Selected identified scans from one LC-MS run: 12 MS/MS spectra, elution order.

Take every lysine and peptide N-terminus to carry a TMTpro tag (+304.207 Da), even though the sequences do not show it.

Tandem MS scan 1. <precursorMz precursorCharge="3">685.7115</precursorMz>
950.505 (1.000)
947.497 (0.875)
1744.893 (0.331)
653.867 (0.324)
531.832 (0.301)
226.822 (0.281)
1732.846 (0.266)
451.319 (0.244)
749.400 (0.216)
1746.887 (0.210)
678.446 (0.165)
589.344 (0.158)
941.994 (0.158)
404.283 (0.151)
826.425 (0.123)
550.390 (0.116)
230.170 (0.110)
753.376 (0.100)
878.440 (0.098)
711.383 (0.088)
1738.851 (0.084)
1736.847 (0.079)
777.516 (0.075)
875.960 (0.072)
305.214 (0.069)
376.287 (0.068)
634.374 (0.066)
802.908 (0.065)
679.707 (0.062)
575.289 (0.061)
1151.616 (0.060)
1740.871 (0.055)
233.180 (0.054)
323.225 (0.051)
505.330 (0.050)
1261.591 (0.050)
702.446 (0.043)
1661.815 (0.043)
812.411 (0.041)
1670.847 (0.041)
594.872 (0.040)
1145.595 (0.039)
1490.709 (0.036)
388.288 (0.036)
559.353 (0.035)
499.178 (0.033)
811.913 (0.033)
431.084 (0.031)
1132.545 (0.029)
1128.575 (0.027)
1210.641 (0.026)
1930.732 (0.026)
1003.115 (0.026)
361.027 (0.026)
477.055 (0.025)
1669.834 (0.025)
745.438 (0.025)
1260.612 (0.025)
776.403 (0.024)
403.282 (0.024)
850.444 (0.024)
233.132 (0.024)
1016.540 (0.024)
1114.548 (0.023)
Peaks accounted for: 451.319 is y1; 550.390 is y2; 678.446 is y4; 777.516 is y5; 531.832 is y7(2+); 589.344 is y8(2+); 653.867 is y9(2+); 711.383 is y10(2+); 826.425 is y12(2+); 404.283 is b1; 505.330 is b2; 634.374 is b3; 749.400 is b4; 878.440 is b5; 575.289 is b7(2+); 753.376 is b11(2+); 802.908 is b12(2+); 1132.545 is b7-17; 1260.612 is b8-18; 1261.591 is b8-17; 376.287 is a1; 850.444 is a5; 679.707 is prec-18(3+); 305.214 is whole tag
Likeliest peptide: VTEDEDREVGAVK (confident)
Error: -0.7 ppm | Bonds covered: 11 of 12 | Order not fixed by the main ion series: G10-A11

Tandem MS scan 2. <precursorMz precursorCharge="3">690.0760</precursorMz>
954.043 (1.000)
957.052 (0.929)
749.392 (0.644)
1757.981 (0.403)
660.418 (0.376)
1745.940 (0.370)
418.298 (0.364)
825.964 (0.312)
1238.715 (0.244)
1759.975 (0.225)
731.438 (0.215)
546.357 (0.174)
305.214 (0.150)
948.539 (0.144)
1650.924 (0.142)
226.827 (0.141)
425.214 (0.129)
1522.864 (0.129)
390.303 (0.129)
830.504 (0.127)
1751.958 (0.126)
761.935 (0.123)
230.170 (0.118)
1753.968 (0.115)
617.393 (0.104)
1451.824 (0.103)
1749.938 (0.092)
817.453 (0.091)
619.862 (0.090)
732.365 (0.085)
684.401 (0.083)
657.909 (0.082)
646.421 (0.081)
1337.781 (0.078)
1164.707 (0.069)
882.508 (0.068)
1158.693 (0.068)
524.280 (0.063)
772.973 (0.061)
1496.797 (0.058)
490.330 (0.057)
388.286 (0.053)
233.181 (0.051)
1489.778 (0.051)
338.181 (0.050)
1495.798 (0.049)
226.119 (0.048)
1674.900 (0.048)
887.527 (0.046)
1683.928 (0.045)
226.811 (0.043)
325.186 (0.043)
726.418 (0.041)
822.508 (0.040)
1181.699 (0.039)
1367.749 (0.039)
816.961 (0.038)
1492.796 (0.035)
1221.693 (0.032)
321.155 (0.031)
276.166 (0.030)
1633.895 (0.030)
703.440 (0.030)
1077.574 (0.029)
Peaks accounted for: 338.181 is y2; 425.214 is y3; 524.280 is y4; 749.392 is y6; 1181.699 is y7; 1238.715 is y8; 619.862 is y8(2+); 1337.781 is y9; 1451.824 is y10; 726.418 is y10(2+); 1522.864 is y11; 761.935 is y11(2+); 1650.924 is y12; 825.964 is y12(2+); 418.298 is b1; 546.357 is b2; 617.393 is b3; 731.438 is b4; 830.504 is b5; 887.527 is b6; 660.418 is b7(2+); 772.973 is b9(2+); 822.508 is b10(2+); 321.155 is y2-17; 732.365 is y6-17; 1221.693 is y8-17; 1633.895 is y12-17; 816.961 is y12-18(2+); 817.453 is y12-17(2+); 390.303 is a1; 703.440 is a4; 684.401 is prec-17(3+); 226.119 is internal-PQ; 325.186 is internal-PQV; 490.330 is internal-GK; 305.214 is whole tag
Likeliest peptide: IQANVGKPQVSYR (confident)
Error: -1.2 ppm | Bonds covered: 10 of 12 | Order not fixed by the main ion series: P8-Q9, Y12-R13

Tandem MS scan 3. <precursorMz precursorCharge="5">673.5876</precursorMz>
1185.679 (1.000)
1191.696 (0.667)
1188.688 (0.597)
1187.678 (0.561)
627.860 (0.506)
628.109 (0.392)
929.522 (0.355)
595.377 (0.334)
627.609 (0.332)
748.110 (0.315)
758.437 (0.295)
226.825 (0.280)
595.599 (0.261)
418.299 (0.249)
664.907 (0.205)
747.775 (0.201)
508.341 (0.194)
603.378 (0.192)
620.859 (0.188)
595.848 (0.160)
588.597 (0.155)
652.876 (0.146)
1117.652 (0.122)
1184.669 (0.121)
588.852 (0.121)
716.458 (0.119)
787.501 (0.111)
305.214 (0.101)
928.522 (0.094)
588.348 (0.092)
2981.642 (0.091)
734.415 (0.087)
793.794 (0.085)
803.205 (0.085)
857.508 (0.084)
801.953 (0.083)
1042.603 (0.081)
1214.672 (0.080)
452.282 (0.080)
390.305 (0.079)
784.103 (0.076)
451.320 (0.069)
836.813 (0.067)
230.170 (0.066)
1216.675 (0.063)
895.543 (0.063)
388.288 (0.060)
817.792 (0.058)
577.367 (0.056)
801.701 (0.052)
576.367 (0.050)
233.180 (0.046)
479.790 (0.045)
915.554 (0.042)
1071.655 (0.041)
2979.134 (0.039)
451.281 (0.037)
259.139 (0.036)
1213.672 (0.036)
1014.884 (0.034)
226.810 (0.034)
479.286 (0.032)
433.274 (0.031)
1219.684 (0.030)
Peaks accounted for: 451.320 is y1; 508.341 is y2; 595.377 is y3; 758.437 is y4; 857.508 is y5; 433.274 is b2; 603.378 is b4; 734.415 is b5; 747.775 is b13(3+); 577.367 is y3-18; 305.214 is whole tag; 748.110 is b13(3+) M+1
Likeliest peptide: GAIGMLKVEGKEDHEVYSGK (probable)
Error: +0.1 ppm | Bonds covered: 9 of 19 | Order not fixed by the main ion series: G1-A2, I3-G4, L6-D13, H14-E15

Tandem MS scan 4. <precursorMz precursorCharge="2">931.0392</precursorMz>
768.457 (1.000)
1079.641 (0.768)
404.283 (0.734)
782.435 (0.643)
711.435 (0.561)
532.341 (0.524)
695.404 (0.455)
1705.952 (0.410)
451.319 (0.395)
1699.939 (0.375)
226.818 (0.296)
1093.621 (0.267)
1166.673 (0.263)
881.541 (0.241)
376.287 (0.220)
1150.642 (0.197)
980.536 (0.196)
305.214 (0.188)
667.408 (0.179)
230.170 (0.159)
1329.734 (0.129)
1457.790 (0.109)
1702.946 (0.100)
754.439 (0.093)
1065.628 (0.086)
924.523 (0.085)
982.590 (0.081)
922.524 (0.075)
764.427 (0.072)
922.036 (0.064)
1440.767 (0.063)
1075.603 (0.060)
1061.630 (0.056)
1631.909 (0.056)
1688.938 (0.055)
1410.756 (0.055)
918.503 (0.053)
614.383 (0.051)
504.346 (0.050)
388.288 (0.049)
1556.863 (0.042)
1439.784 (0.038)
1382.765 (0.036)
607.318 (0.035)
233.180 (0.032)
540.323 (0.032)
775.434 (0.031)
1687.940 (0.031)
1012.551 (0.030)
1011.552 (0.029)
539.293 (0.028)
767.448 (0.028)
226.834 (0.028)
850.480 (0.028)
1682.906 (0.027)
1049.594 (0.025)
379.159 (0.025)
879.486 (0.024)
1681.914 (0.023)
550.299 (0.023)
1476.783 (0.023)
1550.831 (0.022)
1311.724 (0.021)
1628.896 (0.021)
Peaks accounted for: 451.319 is y1; 614.383 is y2; 711.435 is y3; 768.457 is y4; 881.541 is y5; 982.590 is y6; 1079.641 is y7; 540.323 is y7(2+); 1166.673 is y8; 1329.734 is y9; 1457.790 is y10; 404.283 is b1; 532.341 is b2; 695.404 is b3; 782.435 is b4; 879.486 is b5; 980.536 is b6; 1093.621 is b7; 1150.642 is b8; 1410.756 is b10; 1061.630 is y7-18; 1311.724 is y9-18; 1439.784 is y10-18; 1440.767 is y10-17; 764.427 is b4-18; 1075.603 is b7-18; 376.287 is a1; 504.346 is a2; 667.408 is a3; 754.439 is a4; 1065.628 is a7; 1382.765 is a10; 922.036 is prec-18(2+); 922.524 is prec-17(2+); 379.159 is internal-QYS; 305.214 is whole tag
Likeliest peptide: VQYSPTLGPYK (confident)
Error: -0.2 ppm | Bonds covered: 10 of 10 | Order not fixed by the main ion series: none

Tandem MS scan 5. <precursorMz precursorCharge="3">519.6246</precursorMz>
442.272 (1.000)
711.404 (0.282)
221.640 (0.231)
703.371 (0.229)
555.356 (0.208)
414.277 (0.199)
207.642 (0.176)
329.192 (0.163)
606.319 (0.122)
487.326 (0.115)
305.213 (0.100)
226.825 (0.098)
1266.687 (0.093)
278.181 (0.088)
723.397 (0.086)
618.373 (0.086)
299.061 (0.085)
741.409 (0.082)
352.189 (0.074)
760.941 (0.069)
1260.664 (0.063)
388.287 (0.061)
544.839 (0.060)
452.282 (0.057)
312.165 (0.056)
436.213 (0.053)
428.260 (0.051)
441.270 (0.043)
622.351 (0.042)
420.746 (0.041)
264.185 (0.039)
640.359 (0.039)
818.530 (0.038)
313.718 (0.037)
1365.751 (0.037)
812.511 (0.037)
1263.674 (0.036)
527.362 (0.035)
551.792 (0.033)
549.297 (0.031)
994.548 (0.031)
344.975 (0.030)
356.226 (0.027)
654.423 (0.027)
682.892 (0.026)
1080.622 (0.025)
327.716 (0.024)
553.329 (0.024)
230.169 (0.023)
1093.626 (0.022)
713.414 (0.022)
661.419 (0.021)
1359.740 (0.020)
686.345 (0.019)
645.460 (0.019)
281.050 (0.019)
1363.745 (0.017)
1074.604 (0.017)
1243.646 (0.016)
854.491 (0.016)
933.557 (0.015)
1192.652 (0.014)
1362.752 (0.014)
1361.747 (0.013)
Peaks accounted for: 436.213 is y4; 549.297 is y5; 606.319 is y6; 703.371 is y7; 352.189 is y7(2+); 452.282 is b1; 553.329 is b2; 640.359 is b3; 741.409 is b4; 854.491 is b5; 686.345 is y7-17; 622.351 is b3-18; 723.397 is b4-18; 713.414 is a4; 305.213 is whole tag
Likeliest peptide: FTSTLPGISSSR (confident)
Error: -0.7 ppm | Bonds covered: 8 of 11 | Order not fixed by the main ion series: S9-R12

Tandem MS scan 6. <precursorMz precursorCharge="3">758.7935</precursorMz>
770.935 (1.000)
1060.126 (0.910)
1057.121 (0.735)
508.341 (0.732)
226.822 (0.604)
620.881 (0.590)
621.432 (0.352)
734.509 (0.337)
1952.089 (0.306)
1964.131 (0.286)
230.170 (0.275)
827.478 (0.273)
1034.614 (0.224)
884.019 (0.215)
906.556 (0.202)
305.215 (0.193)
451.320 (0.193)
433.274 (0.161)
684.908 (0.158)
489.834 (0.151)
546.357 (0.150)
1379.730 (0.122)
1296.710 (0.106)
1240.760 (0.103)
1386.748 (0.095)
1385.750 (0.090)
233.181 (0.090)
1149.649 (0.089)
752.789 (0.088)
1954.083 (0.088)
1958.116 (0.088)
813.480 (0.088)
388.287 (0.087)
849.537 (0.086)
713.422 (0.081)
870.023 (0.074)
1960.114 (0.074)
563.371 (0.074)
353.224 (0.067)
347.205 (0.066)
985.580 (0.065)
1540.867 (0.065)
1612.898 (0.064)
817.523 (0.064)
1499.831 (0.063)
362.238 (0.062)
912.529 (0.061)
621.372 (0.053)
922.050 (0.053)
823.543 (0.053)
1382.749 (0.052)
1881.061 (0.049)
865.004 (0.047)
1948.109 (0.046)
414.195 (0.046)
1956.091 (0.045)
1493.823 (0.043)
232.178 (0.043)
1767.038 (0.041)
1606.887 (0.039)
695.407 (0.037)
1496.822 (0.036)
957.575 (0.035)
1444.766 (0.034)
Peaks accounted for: 451.320 is y1; 508.341 is y2; 621.432 is y3; 734.509 is y4; 849.537 is y5; 906.556 is y6; 1034.614 is y7; 1149.649 is y8; 1296.710 is y9; 865.004 is y10(2+); 362.238 is b1; 433.274 is b2; 546.357 is b3; 489.834 is b4(2+); 563.371 is b5(2+); 1240.760 is b6; 620.881 is b6(2+); 684.908 is b7(2+); 713.422 is b8(2+); 1540.867 is b9; 770.935 is b9(2+); 827.478 is b10(2+); 1767.038 is b11; 884.019 is b11(2+); 912.529 is b12(2+); 752.789 is prec-18(3+); 414.195 is internal-QGDI; 695.407 is internal-KFD; 305.215 is whole tag
Likeliest peptide: GALKFDQGDIIGK (confident)
Error: +1.0 ppm | Bonds covered: 12 of 12 | Order not fixed by the main ion series: none

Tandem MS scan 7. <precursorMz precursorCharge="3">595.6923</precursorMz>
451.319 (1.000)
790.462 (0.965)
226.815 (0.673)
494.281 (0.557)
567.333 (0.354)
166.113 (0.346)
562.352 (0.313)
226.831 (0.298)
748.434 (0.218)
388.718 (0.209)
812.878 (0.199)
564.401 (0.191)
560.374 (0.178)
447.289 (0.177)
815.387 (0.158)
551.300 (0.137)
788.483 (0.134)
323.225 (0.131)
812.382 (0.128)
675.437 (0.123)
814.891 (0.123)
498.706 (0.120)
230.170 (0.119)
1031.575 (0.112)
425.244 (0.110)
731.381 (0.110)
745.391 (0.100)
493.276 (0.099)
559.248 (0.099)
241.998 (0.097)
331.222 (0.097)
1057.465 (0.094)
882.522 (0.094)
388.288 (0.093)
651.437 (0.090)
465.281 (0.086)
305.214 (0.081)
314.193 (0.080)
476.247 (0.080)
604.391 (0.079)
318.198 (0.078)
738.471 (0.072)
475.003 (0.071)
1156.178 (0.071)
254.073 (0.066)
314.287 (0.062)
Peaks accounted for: 451.319 is y1; 564.401 is y2; 651.437 is y3; 738.471 is y4; 882.522 is y6; 465.281 is y11(3+); 562.352 is b3; 675.437 is b4; 790.462 is b5; 305.214 is whole tag
Likeliest peptide: SLGIDIGSSSIK (confident)
Error: +0.6 ppm | Bonds covered: 9 of 11 | Order not fixed by the main ion series: L2-G3, G7-S8

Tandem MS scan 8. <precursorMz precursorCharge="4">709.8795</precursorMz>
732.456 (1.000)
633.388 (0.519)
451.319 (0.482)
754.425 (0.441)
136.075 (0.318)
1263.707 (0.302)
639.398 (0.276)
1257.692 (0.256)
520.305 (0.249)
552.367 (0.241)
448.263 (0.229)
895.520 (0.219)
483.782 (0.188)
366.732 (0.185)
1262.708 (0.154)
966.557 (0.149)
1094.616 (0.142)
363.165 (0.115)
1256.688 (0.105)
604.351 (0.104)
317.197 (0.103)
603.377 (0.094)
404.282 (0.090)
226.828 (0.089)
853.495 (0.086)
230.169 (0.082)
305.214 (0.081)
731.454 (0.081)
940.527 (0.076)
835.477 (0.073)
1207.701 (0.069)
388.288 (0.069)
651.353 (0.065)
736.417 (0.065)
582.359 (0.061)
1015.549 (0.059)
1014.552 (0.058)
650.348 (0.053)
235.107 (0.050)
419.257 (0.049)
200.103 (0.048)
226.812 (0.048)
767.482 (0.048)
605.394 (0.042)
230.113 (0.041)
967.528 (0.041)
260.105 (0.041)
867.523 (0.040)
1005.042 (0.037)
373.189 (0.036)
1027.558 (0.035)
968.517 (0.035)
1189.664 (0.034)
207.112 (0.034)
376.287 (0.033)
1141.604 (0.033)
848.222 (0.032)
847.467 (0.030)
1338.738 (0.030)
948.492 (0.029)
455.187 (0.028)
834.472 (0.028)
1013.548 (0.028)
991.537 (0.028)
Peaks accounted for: 451.319 is y1; 552.367 is y2; 639.398 is y3; 754.425 is y4; 853.495 is y5; 940.527 is y6; 1027.558 is y7; 1141.604 is y8; 419.257 is b1; 520.305 is b2; 633.388 is b3; 732.456 is b4; 895.520 is b5; 966.557 is b6; 1094.616 is b7; 1207.701 is b8; 1338.738 is b9; 736.417 is y4-18; 835.477 is y5-18; 605.394 is a3; 867.523 is a5; 200.103 is internal-AQ; 207.112 is internal-YA-28; 230.113 is internal-QT; 235.107 is internal-YA; 260.105 is internal-MQ; 363.165 is internal-YAQ; 373.189 is internal-QLM; 136.075 is Y immonium; 305.214 is whole tag
Likeliest peptide: NTLVYAQLMQTQNSSVDSTK (confident)
Error: -1.6 ppm | Bonds covered: 17 of 19 | Order not fixed by the main ion series: Q10-Q12

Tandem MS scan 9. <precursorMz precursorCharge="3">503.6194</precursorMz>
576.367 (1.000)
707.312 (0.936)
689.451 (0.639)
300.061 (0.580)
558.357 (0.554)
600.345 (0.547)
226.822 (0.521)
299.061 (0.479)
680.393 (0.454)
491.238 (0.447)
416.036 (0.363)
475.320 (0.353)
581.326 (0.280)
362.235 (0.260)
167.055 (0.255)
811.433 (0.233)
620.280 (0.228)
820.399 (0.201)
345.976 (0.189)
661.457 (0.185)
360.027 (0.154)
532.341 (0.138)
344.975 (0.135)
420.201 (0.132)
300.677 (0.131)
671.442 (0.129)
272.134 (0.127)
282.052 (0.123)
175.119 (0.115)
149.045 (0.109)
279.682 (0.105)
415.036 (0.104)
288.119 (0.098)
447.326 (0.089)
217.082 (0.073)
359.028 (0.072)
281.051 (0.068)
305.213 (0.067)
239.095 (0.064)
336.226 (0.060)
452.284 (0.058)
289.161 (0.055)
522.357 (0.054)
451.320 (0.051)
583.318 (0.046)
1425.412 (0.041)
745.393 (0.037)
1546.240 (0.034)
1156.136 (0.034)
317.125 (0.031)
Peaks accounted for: 175.119 is y1; 289.161 is y2; 420.201 is y3; 491.238 is y4; 620.280 is y5; 707.312 is y6; 820.399 is y7; 362.235 is b1; 475.320 is b2; 576.367 is b3; 689.451 is b4; 272.134 is y2-17; 558.357 is b3-18; 671.442 is b4-18; 447.326 is a2; 661.457 is a4; 217.082 is internal-SE; 288.119 is internal-SEA; 317.125 is internal-AMN; 305.213 is whole tag
Likeliest peptide: GITLISEAMNR (confident)
Error: +0.7 ppm | Bonds covered: 10 of 10 | Order not fixed by the main ion series: none

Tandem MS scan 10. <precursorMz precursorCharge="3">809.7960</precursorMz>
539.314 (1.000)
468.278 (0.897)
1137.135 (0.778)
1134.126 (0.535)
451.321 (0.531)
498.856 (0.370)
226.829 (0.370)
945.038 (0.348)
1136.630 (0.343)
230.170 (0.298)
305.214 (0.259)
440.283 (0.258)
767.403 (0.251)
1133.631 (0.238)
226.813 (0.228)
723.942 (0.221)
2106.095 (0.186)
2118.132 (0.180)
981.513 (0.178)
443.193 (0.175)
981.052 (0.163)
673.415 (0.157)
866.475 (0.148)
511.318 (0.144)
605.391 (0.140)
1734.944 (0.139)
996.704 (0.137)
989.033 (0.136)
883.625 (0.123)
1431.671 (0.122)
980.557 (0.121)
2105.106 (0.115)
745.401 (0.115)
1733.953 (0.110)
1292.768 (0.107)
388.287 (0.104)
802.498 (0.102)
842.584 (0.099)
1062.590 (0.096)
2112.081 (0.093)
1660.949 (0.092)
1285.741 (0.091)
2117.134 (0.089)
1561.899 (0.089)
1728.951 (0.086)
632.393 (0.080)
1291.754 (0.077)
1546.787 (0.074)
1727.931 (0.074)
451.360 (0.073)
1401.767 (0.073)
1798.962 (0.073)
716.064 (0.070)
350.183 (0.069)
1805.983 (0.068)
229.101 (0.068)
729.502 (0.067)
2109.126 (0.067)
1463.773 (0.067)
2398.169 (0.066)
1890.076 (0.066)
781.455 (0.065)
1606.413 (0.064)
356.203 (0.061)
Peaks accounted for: 451.321 is y1; 883.625 is y2; 996.704 is y3; 498.856 is y3(2+); 673.415 is y6(2+); 723.942 is y7(2+); 1561.899 is y8; 781.455 is y8(2+); 1660.949 is y9; 945.038 is y11(2+); 980.557 is y12(2+); 468.278 is b1; 539.314 is b2; 767.403 is b4; 866.475 is b5; 981.513 is b6; 1431.671 is b10; 989.033 is b12(2+); 440.283 is a1; 511.318 is a2; 229.101 is internal-PM; 443.193 is internal-PMVD; 305.214 is whole tag; 981.052 is y12(2+) M+1
Likeliest peptide: YAPMVDTFSDLKK (confident)
Error: -1.6 ppm | Bonds covered: 9 of 12 | Order not fixed by the main ion series: P3-M4, F8-D10

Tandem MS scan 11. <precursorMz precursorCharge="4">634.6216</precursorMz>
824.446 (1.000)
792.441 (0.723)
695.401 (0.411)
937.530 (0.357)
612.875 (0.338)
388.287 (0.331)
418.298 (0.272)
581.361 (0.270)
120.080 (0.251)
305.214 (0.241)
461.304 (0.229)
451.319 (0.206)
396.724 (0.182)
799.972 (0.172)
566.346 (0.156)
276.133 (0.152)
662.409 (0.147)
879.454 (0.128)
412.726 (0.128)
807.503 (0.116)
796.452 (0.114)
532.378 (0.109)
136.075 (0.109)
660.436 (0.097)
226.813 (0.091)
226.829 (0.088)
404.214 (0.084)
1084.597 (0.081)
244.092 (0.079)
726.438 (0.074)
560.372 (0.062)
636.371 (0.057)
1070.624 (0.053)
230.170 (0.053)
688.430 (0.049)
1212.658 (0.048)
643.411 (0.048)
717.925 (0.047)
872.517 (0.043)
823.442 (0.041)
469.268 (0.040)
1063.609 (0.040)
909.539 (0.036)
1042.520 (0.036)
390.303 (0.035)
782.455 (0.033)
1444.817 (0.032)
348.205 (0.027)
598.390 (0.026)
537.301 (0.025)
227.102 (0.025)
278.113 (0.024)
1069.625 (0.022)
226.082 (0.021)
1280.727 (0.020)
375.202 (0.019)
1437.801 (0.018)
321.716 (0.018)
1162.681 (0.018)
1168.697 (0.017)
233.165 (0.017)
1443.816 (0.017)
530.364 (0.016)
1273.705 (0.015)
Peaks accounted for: 451.319 is y1; 566.346 is y2; 792.441 is y4; 396.724 is y4(2+); 612.875 is y5(2+); 662.409 is y6(2+); 726.438 is y7(2+); 799.972 is y8(2+); 418.298 is b1; 581.361 is b2; 695.401 is b3; 824.446 is b4; 937.530 is b5; 1084.597 is b6; 1212.658 is b7; 872.517 is b9(2+); 717.925 is y7-17(2+); 390.303 is a1; 796.452 is a4; 909.539 is a5; 226.082 is internal-NE-18; 227.102 is internal-PE; 244.092 is internal-NE; 276.133 is internal-FQ; 278.113 is internal-YN; 375.202 is internal-FQV; 530.364 is internal-KP; 532.378 is internal-VK; 660.436 is internal-QVK; 807.503 is internal-FQVK; 120.080 is F immonium; 136.075 is Y immonium; 305.214 is whole tag
Likeliest peptide: LYNEIFQVKPEDK (confident)
Error: +0.3 ppm | Bonds covered: 11 of 12 | Order not fixed by the main ion series: P10-E11

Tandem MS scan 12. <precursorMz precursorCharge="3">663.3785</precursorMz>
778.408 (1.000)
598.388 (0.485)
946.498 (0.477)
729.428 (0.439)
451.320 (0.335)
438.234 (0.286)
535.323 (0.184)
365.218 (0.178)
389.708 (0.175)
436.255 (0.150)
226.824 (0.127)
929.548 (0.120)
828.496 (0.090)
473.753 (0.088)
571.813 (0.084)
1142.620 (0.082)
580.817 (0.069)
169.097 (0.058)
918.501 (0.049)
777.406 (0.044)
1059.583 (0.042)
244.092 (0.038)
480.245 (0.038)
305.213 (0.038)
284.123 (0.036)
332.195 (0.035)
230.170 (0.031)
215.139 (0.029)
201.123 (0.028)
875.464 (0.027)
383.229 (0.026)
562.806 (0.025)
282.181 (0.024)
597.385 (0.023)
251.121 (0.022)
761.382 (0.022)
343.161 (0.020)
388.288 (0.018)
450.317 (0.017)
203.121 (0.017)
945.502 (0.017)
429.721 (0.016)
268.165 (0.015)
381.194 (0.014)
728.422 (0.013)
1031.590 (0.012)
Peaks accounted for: 451.320 is y1; 598.388 is y2; 729.428 is y3; 365.218 is y3(2+); 828.496 is y4; 929.548 is y5; 436.255 is b1; 535.323 is b2; 778.408 is b4; 875.464 is b5; 946.498 is b6; 1059.583 is b7; 761.382 is b4-17; 1142.620 is b8-18; 918.501 is a6; 1031.590 is a7; 169.097 is internal-PA; 201.123 is internal-TV; 215.139 is internal-IT; 244.092 is internal-QD; 282.181 is internal-PAI; 284.123 is internal-DPA; 343.161 is internal-VQD; 383.229 is internal-PAIT; 305.213 is whole tag
Likeliest peptide: MVQDPAITVMFK (confident)
Error: +0.3 ppm | Bonds covered: 10 of 11 | Order not fixed by the main ion series: Q3-D4

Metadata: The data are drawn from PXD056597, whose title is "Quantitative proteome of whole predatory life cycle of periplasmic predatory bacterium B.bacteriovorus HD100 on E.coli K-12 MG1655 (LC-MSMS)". The sample was sourced from Bdellovibrio bacteriovorus HD100. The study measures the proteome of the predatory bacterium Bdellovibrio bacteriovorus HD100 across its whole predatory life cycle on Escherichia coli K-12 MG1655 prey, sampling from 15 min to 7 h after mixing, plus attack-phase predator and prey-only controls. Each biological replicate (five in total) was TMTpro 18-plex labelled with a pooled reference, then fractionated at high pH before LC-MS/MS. Sample details: strain: HD100 and K-12 MG1655; material: cell pellet; genotype: wild type; medium: Ca/HEPES buffer. Digest: trypsin. Mass spectrometer used: Orbitrap Fusion Lumos.